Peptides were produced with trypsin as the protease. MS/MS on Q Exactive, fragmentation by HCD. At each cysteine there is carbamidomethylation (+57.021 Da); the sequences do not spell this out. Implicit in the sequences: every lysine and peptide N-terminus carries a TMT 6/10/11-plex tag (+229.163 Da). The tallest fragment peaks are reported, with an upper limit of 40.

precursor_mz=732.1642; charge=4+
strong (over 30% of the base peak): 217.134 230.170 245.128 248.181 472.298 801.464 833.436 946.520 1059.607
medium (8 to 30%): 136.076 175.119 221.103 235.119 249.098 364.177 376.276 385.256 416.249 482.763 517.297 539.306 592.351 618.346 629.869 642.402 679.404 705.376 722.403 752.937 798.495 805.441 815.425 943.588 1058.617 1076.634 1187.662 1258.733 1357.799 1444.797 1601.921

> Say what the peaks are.
175.119 is y1, 385.256 is y3, 943.588 is y6, 472.298 is y6++, 1058.617 is y7, 1258.733 is y9, 629.869 is y9++, 1357.799 is y10, 679.404 is y10++, 752.937 is y11++, 1601.921 is y12, 801.464 is y12++, 416.249 is b1, 517.297 is b2, 618.346 is b3, 705.376 is b4, 833.436 is b5, 946.520 is b6, 1059.607 is b7, 1187.662 is b8, 815.425 is b5-H2O, 805.441 is a5, 217.134 is internal PF-CO, 235.119 is internal HP, 245.128 is internal PF, 230.170 is cleaved tag

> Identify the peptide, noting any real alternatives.
WTTSQLLQHPFVTVDSNKPIR
Conf.: 99%
Alternatives: -

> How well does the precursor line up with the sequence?
A theoretical m/z of 732.1642 puts the error at 0.0 ppm.

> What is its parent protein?
STE20-like serine/threonine-protein kinase (SLK, Q9H2G2), residues 281 to 301.

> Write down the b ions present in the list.
b1, b2, b3, b4, b5, b6, b7 and b8.